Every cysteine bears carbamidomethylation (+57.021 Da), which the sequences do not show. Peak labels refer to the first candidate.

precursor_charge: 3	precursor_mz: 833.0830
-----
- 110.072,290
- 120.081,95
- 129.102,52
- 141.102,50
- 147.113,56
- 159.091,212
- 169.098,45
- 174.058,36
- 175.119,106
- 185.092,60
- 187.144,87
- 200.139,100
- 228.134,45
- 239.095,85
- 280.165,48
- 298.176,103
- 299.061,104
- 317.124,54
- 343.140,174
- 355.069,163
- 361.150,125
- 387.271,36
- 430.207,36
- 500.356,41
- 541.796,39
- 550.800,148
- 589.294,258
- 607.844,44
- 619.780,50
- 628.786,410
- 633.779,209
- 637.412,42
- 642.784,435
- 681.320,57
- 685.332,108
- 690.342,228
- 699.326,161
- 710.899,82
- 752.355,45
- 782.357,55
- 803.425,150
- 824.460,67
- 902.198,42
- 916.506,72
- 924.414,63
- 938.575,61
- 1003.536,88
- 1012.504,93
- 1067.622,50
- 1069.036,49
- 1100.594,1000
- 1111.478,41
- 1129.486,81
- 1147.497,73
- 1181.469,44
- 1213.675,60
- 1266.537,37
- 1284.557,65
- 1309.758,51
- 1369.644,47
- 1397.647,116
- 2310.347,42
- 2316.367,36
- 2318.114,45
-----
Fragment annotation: y1 +R 175.119; y5 589.294; y6 +T 690.342; y7 +L 803.425; y8 +L 916.506; y9 +S 1003.536; y10 +P 1100.594; y10²⁺ 550.800; y11 +L 1213.675; y19²⁺ 1012.504; b3 +SSW 361.150; b11 1147.497; b12 +H 1284.557; b12²⁺ 642.784; b13 +L 1397.647; b13²⁺ 699.326; y10-H2O²⁺ 541.796; b3-H2O 343.140; b11-H2O 1129.486; b12-H2O 1266.537; b12-H2O²⁺ 633.779; b15-H2O²⁺ 782.357; a13 1369.644; int(PS) 185.092; int(LPS-H2O) 280.165; int(LPS) 298.176; imm H 110.072; imm W 159.091
Match: SSWLSSHTSSSHLPSLLTPSTER
Match confidence: 99%
PTMs: none
Calculated monoisotopic mass: 2496.2245 Da
Precursor mass error: +1.1 ppm
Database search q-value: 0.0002
Species: Phaffia rhodozyma
Observed mass: 2496.227 Da

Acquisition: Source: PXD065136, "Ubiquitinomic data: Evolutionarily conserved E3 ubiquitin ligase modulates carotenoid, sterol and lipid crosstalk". Sample species: Phaffia rhodozyma. Conditions of this sample: strain: CBS 6938; genotype: wild type; material: cells; time: 12 h culture; extract: K-ε-GG ubiquitin remnant peptide enrichment. The protein sample was treated with trypsin for digestion. Spectra were acquired by HCD fragmentation; the instrument was Q Exactive HF-X.